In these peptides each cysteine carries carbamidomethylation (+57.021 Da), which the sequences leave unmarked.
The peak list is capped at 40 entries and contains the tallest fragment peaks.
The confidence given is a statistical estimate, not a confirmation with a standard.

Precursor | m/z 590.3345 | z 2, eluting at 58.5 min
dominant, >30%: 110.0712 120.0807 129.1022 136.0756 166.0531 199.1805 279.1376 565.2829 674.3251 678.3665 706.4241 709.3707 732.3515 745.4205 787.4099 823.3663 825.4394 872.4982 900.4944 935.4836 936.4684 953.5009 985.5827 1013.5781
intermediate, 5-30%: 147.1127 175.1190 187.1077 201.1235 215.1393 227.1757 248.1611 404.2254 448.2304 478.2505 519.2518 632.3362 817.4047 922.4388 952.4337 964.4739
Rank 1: LIQFISTETK (0.99)
Mods: none
Formula: C54H90N12O17
Monoisotopic mass: 1178.6547 Da
Share of listed intensity explained: 37%
Backbone bonds with an ion: 7 of 9
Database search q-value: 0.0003
Residues whose order the peaks leave open: T7-E8
Fragment assignments:
120.0807  immonium F
129.1022  y1-18
147.1127  y1
199.1805  a2
227.1757  b2
248.1611  y2
478.2505  y4
565.2829  y5
678.3665  y6
825.4394  y7
935.4836  y8-18
936.4684  y8-17
953.5009  y8

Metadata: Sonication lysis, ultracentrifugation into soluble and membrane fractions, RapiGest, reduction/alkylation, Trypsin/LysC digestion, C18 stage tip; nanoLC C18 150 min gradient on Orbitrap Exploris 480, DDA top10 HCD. Proteins were proteolysed with trypsin. The measurements were made on Orbitrap Exploris 480.